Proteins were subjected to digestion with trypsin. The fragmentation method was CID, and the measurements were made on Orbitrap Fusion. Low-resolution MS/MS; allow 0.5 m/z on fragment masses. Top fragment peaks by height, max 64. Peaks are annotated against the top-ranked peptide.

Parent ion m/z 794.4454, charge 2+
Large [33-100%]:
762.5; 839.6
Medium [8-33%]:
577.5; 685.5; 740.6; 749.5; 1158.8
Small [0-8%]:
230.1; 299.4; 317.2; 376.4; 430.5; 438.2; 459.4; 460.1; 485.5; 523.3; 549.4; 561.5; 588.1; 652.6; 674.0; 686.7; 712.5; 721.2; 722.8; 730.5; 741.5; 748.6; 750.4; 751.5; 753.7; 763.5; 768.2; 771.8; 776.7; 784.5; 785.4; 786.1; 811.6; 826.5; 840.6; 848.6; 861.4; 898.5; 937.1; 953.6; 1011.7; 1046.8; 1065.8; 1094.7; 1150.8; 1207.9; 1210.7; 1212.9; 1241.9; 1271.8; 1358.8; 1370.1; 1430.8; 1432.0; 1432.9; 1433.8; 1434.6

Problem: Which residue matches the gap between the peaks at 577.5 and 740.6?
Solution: Here the gap is 163.1, a match for tyrosine (Y) with its residue mass of 163.1.

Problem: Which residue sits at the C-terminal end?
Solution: K (lysine).

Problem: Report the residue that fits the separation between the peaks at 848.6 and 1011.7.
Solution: The gap comes to 163.1. The residue that fits is tyrosine (Y), residue mass 163.1.

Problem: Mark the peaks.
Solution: 376.4 y1 +K(tmt) | 749.5 y4 +PEM(ox) | 848.6 y5 +V | 1011.7 y6 +Y | 1158.8 y7 +F | 1271.8 y8 +I | 317.2 b1 +(tmt)-S | 430.5 b2 +I | 577.5 b3 +F | 740.6 b4 +Y | 839.6 b5 +V | 1065.8 b7 +PE | 712.5 a4 | 811.6 a5 | 741.5 b4 M+1 | 750.4 y4 M+1 | 840.6 b5 M+1

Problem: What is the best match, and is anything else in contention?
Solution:
- (tmt)-SIFYVPEM(ox)K(tmt), 99%

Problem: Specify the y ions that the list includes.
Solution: y1, y4, y5, y6, y7 and y8.

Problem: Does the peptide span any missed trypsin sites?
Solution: No site was missed.

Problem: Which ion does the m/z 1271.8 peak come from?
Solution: That's y8 at m/z 1271.8, in other words the last 8 residues (IFYVPEMK), charge 1+.